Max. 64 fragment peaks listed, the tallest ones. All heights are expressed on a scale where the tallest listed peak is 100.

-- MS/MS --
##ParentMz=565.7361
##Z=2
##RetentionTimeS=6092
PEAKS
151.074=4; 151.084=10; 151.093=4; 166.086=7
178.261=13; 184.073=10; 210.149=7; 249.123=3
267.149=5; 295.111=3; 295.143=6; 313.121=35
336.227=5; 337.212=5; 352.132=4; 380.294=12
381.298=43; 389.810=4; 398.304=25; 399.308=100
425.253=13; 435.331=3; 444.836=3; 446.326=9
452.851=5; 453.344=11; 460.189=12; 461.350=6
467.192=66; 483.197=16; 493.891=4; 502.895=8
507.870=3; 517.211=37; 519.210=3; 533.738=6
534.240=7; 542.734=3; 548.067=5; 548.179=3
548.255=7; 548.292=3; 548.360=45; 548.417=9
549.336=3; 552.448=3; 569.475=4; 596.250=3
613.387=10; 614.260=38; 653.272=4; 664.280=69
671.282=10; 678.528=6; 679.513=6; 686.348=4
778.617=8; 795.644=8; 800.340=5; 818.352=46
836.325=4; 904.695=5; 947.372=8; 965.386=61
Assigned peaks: y1 at 166.086, y2 at 313.121, y3 at 460.189, y4 at 517.211, y5 at 664.280, y7 at 836.325, b2 at 295.143, b4 at 467.192, b5 at 614.260, b6 at 671.282, b7 at 818.352, b8 at 965.386, y2-CH4SO at 249.123, y2-H2O at 295.111, b5-H2O at 596.250, b6-H2O at 653.272, b7-H2O at 800.340, b8-H2O at 947.372, a2 at 267.149, precursor-CH4SO 2+ at 533.738, int GFM[Oxidation] at 352.132, precursor-CH4SO 2+ isotope at 534.240
Interpretation: FFGDFGFM[Oxidation]F - 0.99
Molecular formula: C58H67N9O13S
Monoisotopic mass: 1129.4579 Da
Intensity explained: 49%
Cleavages seen: 6 of 8

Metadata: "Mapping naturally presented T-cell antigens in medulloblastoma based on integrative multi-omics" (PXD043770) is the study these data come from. Species: Homo sapiens. Sample conditions: material: brain tumor tissue; clinical group: medulloblastoma; extract: HLA class I immunoprecipitation (W6/32). No protease was added before measurement. Acquired on Orbitrap Fusion Lumos with CID.